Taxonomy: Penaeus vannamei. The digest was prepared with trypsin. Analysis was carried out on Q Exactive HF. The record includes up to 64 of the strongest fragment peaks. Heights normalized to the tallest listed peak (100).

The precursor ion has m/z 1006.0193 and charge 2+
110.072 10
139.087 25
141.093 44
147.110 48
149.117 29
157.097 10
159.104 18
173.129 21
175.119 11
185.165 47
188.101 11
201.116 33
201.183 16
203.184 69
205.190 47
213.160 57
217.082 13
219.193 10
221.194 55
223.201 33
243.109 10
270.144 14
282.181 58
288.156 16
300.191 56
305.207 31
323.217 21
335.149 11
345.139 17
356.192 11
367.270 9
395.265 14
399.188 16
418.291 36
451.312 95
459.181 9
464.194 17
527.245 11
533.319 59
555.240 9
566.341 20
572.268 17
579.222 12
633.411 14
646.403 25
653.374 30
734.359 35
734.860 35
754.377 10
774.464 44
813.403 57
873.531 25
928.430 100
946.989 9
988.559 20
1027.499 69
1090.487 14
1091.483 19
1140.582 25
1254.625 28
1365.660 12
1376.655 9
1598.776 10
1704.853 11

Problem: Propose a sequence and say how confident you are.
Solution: LVSLSEQNLVDC(+57.02)SDK(+304.21)
Confidence: high, 99%

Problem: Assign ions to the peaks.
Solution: a2 185.17; b2 213.16; int SLS-H2O 270.14; b3-H2O 282.18; int SLS 288.16; b3 300.19; int SEQ 345.14; int QNL 356.19; b4-H2O 395.27; y1 451.31; int SEQN 459.18; y2 566.34; y3 653.37; y4 813.40; y5 928.43; y6 1027.50; y7 1140.58; y8 1254.63; y9-NH3 1365.66